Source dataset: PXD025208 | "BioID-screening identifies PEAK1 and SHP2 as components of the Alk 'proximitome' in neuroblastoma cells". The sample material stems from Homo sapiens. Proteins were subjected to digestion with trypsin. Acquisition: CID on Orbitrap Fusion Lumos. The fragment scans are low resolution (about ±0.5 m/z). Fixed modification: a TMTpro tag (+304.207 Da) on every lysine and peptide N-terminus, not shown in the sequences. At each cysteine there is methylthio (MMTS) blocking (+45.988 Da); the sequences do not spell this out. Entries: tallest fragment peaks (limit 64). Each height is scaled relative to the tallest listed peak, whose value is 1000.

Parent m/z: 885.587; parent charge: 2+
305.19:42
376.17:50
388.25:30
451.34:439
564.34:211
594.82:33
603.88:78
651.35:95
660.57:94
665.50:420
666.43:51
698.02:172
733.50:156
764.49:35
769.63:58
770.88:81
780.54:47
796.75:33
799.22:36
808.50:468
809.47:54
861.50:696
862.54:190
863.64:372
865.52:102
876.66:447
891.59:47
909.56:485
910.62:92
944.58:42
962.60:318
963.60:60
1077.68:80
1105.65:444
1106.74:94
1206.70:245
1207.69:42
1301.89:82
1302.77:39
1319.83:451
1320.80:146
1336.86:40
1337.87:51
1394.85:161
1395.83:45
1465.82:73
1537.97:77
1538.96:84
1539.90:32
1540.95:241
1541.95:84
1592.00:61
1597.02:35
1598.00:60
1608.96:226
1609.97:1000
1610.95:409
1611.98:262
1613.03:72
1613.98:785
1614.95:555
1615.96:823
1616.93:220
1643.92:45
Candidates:
1. AKTPVTLK, near certain
Explained intensity: 51%; Organism: Homo sapiens; Measured neutral mass: 1769.159 Da
Identified fragments: b1 at 376.17, y1 at 451.34, y2 at 564.34, b6++ at 603.88, b7-H2O++ at 651.35, b7++ at 660.57, y3 at 665.50, y3 M+1 at 666.43, y7++ at 698.02, y4 at 764.49, a2 at 780.54, b2 at 808.50, b2 M+1 at 809.47, y5 at 861.50, y5 M+1 at 862.54, parent-H2O++ at 876.66, b3-H2O at 891.59, b3 at 909.56, b3 M+1 at 910.62, y6-H2O at 944.58, y6 at 962.60, y6 M+1 at 963.60, a5 at 1077.68, b5 at 1105.65, b5 M+1 at 1106.74, b6 at 1206.70, b6 M+1 at 1207.69, b7-H2O at 1301.89, b7 at 1319.83, b7 M+1 at 1320.80, y7 at 1394.85, y7 M+1 at 1395.83